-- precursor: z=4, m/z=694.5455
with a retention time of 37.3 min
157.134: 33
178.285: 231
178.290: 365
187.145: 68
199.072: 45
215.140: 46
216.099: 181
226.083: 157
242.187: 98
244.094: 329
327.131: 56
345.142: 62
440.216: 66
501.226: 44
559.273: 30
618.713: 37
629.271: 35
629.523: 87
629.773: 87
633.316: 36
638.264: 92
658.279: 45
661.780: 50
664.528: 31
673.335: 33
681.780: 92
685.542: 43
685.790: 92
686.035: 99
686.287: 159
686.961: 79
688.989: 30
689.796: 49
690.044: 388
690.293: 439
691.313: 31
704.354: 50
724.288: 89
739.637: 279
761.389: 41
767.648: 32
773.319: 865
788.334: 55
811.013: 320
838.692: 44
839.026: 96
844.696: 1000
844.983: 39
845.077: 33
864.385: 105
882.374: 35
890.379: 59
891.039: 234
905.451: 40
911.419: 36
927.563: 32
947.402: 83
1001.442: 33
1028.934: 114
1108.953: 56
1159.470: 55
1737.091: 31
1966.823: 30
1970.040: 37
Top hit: NETLTC(cam)YNGFKGDGC(cam)GHC(cam)AAC(cam)NLR - 99%
Modifications: carbamidomethylation on C6, carbamidomethylation on C15, carbamidomethylation on C18 and carbamidomethylation on C21
Share of listed intensity explained: 69%
Cleavages seen: 14 of 23
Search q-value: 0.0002
Observed mass: 2774.153 Da
Residues the ladder does not order: N1-E2, G9-F10, G12-D13, G14-G16, A20-R24
Fragment matches: y5 at 633.316, y6 at 704.354, y7 at 864.385, y8 at 1001.442, y8++ at 501.226, y11++ at 638.264, y13++ at 724.288, y14++ at 788.334, y16++ at 890.379, y17++ at 947.402, y18++ at 1028.934, y18+++ at 686.287, y19++ at 1108.953, y19+++ at 739.637, y20++ at 1159.470, y20+++ at 773.319, y21+++ at 811.013, y22+++ at 844.696, b2 at 244.094, b3 at 345.142, b5 at 559.273, b7 at 882.374, b2-H2O at 226.083, b3-H2O at 327.131, b4-H2O at 440.216, a2 at 216.099, p-H2O++++ at 690.044, p-NH3++++ at 690.293, int(TL-CO) at 187.145, int(TL) at 215.140

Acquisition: The sample was sourced from Escherichia coli. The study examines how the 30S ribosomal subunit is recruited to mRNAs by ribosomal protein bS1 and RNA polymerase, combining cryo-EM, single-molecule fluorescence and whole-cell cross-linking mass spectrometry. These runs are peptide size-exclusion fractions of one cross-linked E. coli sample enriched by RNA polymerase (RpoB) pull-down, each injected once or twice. Experimental condition: fraction: peptide SEC fraction 9. enzyme=trypsin. Fragmentation: HCD; instrument: Orbitrap Fusion Lumos.